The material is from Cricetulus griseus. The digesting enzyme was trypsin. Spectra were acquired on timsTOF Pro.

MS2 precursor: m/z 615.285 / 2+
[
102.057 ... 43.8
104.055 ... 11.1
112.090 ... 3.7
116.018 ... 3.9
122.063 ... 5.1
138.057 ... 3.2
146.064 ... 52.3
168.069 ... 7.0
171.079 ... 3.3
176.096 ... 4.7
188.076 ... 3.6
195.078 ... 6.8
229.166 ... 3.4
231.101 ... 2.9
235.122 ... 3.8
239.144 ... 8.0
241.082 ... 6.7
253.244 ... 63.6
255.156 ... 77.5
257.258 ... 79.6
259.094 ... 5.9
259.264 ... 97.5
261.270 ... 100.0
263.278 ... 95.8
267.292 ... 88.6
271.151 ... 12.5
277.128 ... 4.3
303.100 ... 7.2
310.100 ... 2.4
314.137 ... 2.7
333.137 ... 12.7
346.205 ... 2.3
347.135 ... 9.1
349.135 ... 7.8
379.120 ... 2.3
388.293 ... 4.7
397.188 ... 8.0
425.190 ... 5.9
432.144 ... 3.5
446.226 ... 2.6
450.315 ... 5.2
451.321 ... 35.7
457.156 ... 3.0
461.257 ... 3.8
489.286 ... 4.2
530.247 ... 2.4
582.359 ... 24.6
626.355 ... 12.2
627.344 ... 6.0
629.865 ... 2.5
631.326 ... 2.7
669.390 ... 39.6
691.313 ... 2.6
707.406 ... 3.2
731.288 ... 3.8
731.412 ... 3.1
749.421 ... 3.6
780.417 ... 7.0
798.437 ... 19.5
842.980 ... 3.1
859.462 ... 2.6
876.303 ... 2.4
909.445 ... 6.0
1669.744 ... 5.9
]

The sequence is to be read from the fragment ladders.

Precursor neutral mass is 1228.555 Da (m/z 615.285, charge state 2+).

Here is the y series, read from the C-terminus and starting from water plus a proton (19.018):
y1 451.321: +432.303 = K(+304.21)
y2 582.359: +131.038 = M
y3 669.390: +87.031 = S
y4 798.437: +129.047 = E
Subtract the last y ion from the whole peptide (MH+): 431.13 = a gap, left open

b series, N-terminal end first, starting from the mass of a proton (1.007):
b(n) 303.100: +302.093 = a gap, left open
b(n) 432.144: +129.044 = E

Together the steps give <302.093>EESMK[TMTpro], with each open stretch written as its mass.

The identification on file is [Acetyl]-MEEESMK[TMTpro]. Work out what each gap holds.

Gap 302.093 -> [Acetyl]-ME (302.094)
Calculated mass 1228.564 Da; observed 1228.555 Da.

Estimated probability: 99%
Peak annotations: a1 146.064 | y3 669.390 | y1 451.321 | y2 582.359 | y4 798.437 | immonium M 104.055 | b2 303.100 | y4-H2O 780.417 | b3 432.144